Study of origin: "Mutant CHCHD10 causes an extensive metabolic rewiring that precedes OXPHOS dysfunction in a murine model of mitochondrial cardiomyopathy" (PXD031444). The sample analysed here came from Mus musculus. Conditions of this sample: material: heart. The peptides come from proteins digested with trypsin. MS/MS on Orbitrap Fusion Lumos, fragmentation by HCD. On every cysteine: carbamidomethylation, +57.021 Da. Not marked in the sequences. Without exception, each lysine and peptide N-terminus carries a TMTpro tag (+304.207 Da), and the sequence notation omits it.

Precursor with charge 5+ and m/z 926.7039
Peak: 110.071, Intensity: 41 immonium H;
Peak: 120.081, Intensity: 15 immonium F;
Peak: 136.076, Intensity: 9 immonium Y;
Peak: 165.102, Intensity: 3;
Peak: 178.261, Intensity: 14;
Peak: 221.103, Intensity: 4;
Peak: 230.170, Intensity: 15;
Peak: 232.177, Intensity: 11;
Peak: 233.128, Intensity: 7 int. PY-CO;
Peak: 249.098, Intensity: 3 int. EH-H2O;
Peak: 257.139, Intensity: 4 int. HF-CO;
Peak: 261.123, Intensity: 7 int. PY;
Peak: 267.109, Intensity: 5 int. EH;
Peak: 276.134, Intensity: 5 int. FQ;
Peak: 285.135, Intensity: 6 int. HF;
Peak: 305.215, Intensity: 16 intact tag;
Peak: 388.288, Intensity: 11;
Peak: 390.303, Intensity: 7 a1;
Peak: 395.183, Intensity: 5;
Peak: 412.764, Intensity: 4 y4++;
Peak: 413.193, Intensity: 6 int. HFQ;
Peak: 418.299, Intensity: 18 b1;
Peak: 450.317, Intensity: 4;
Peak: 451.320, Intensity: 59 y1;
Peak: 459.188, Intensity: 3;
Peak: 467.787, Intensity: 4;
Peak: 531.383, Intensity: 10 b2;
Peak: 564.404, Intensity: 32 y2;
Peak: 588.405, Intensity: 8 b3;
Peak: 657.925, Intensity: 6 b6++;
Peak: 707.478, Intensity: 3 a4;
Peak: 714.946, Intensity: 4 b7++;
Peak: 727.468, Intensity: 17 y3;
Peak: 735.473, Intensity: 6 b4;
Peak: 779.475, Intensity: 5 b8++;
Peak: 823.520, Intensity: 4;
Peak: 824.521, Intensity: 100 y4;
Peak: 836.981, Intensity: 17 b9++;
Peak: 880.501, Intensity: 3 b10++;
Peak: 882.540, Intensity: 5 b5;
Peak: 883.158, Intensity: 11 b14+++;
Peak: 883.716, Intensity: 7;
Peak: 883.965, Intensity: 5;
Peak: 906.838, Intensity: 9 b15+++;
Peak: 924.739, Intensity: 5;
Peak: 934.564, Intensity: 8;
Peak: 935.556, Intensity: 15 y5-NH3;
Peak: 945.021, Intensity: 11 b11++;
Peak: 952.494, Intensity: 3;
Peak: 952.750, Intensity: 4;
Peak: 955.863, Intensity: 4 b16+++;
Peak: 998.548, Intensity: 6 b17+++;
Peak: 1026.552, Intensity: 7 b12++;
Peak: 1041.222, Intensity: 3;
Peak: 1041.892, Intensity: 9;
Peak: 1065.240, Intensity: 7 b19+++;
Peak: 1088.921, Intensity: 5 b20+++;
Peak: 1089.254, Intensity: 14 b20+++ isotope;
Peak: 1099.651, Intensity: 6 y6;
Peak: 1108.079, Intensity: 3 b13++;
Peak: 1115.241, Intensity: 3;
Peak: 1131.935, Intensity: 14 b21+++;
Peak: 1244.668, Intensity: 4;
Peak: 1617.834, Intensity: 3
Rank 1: LLGFFKNEDSEYYKAFQEAAEHFQPYIK
Chance of being right: 99%
PTMs: only the fixed ones
Precursor error: +2.0 ppm
Explained intensity: 81%
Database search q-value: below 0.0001
Protein match: Calsequestrin-2 (Casq2, O09161)
Position in protein: 167-194
Species: Mus musculus
Order taken from the database: E18-A19, F23-Q24